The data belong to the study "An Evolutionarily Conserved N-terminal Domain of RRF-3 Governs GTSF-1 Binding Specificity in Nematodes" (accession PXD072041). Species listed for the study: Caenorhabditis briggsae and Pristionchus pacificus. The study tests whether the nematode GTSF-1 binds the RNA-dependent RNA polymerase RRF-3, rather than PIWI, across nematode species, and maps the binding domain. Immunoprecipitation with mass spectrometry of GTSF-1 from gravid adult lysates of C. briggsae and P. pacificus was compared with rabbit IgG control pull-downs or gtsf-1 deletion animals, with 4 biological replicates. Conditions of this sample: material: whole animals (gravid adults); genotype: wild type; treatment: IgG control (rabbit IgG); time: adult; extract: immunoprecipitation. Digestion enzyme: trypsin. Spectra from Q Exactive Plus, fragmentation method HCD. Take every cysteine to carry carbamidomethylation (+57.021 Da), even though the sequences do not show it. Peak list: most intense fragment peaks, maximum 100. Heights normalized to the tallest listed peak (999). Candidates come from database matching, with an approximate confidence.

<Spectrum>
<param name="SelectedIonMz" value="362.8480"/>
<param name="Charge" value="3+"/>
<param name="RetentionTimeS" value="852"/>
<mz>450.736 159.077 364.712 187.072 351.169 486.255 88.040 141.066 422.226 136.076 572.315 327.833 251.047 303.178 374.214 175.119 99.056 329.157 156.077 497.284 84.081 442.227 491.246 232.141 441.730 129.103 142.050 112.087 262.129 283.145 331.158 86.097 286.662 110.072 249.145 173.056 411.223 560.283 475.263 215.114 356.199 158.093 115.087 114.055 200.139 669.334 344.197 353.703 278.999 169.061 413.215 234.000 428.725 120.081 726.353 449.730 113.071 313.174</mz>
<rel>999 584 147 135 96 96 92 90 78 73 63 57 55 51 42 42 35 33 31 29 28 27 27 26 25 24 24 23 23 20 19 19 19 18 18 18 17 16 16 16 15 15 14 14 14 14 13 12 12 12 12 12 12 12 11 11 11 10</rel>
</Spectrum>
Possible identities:
* DAGDRPTAAGR: 99%
Mods: none; Formula: C42H71N17O17; Theoretical neutral mass: 1085.5214 Da; Intensity explained: 74%; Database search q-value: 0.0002; From protein: Staphylococcal nuclease domain-containing protein 1 (WBGene00092442, A0A2A6B5U6); Residues: 894-904; Organism: Pristionchus pacificus; Order not shown by the fragments: none
Assigned peaks:
450.736 → y9++
159.077 → a2
364.712 → y7++
187.072 → b2
486.255 → y10++
88.040 → a1
422.226 → y8++
572.315 → y6
303.178 → y3
374.214 → y4
175.119 → y1
329.157 → internal GDR
442.227 → y9-NH3++
232.141 → y2
441.730 → y9-H2O++
112.087 → immonium R-NH3
286.662 → y6++
173.056 → internal GD
475.263 → y5
215.114 → y2-NH3
356.199 → y7-NH3++
158.093 → y1-NH3
169.061 → b2-H2O